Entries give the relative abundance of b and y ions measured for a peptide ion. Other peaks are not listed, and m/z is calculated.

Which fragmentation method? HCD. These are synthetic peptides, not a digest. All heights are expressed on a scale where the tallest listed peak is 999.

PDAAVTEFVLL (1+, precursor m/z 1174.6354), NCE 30
```
(213.087 140) b2
(284.124 390) b3
(355.161 999) b4
(454.230 639) b5
(555.277 140) b6
(684.320 450) b7
(831.388 559) b8
(930.457 230) b9
(1043.541 50) b10
```

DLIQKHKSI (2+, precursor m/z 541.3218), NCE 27
```
(132.102 30) y1
(219.134 270) y2
(229.118 569) b2
(342.202 240) b3
(347.229 240) y3
(370.724 90) y6++
(427.266 609) y7++
(432.259 999) b7++
(470.261 60) b4
(475.775 659) b8++
(483.808 380) y8++
(484.288 390) y4
(598.356 30) b5
(612.383 340) y5
(735.415 50) b6
(740.441 529) y6
(853.525 310) y7
(863.510 190) b7
```

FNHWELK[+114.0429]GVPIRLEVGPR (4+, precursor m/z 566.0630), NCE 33
```
(175.119 20) y1
(329.193 10) y3
(346.214 40) y9+++
(357.653 10) b5++
(399.178 90) b3
(413.748 20) y7++
(428.262 50) y4
(470.290 30) y8++
(478.956 40) y12+++
(516.651 20) y13+++
(518.817 969) y9++
(535.264 30) b7++
(563.775 20) b8++
(568.351 100) y10++
(585.257 60) b4
(596.862 999) y11++
(613.309 10) b9++
(667.378 60) y16+++
(670.388 20) y6
(705.392 20) y17+++
(714.299 150) b5
(717.931 160) y12++
(774.473 40) y13++
(827.383 110) b6
(838.994 30) y14++
(932.034 30) y15++
(1069.521 10) b7
```

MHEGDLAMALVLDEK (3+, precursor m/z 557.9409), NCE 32
```
(147.113 110) y1
(269.107 120) b2
(276.155 260) y2
(377.663 30) b7++
(391.182 300) y3
(398.149 50) b3
(443.183 60) b8++
(478.702 30) b9++
(504.266 490) y4
(570.198 170) b5
(603.335 599) y5
(683.282 430) b6
(716.419 500) y6
(754.319 999) b7
(787.456 500) y7
(885.359 310) b8
(918.496 170) y8
(956.396 330) b9
(1069.480 70) b10
```

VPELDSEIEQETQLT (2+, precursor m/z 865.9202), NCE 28
```
(120.066 130) y1
(197.128 140) b2
(233.150 450) y2
(326.171 200) b3
(361.208 160) y3
(439.255 130) b4
(462.256 60) y4
(554.282 230) b5
(641.314 80) b6
(770.357 609) b7
(848.400 240) y7
(883.441 999) b8
(1012.483 929) b9
(1140.542 639) b10
(1269.584 599) b11
(1370.632 200) b12
(1498.691 290) b13
```

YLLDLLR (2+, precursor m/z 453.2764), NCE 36
```
(175.119 400) y1
(277.155 110) b2
(288.203 70) y2
(401.287 679) y3
(516.314 370) y4
(629.398 999) y5
(742.482 270) y6
```

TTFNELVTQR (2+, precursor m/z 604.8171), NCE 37
```
(175.119 240) y1
(203.103 290) b2
(303.178 130) y2
(350.171 20) b3
(404.225 629) y3
(464.214 30) b4
(503.294 849) y4
(593.257 40) b5
(616.378 929) y5
(745.420 639) y6
(859.463 999) y7
(1006.532 829) y8
(1107.579 50) y9
```

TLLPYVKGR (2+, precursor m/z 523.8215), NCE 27
```
(215.139 659) b2
(232.140 20) y2
(311.687 10) y5++
(328.223 120) b3
(360.214 639) y6++
(416.756 470) y7++
(459.304 30) y4
(473.298 20) y8++
(622.367 50) y5
(719.420 999) y6
(832.504 160) y7
```

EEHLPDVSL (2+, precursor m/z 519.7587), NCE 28
```
(110.071 10) Imm-H
(132.102 539) y1
(219.134 999) y2
(318.202 20) y3
(361.161 30) b6++
(396.151 310) b3
(410.695 40) b7++
(454.211 60) b8++
(509.235 669) b4
(530.282 30) y5
(606.288 20) b5
(721.315 370) b6
(780.425 10) y7
(820.384 659) b7
(907.416 280) b8
```

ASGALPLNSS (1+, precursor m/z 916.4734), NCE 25
```
(287.135 50) b4
(307.125 40) y3
(400.219 70) b5
(497.272 40) b6
(517.262 999) y5
(610.356 60) b7
(630.346 70) y6
(724.399 40) b8
(811.431 40) b9
```

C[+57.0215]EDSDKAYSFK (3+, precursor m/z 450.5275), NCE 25
```
(147.113 390) y1
(290.081 180) b2
(294.181 200) y2
(308.160 50) y5++
(372.208 110) y6++
(381.213 280) y3
(403.653 40) b7++
(405.107 50) b3
(429.721 40) y7++
(473.237 400) y8++
(530.751 999) y9++
(544.277 500) y4
(595.272 500) y10++
(607.166 110) b5
(615.314 430) y5
(1056.394 30) b9
```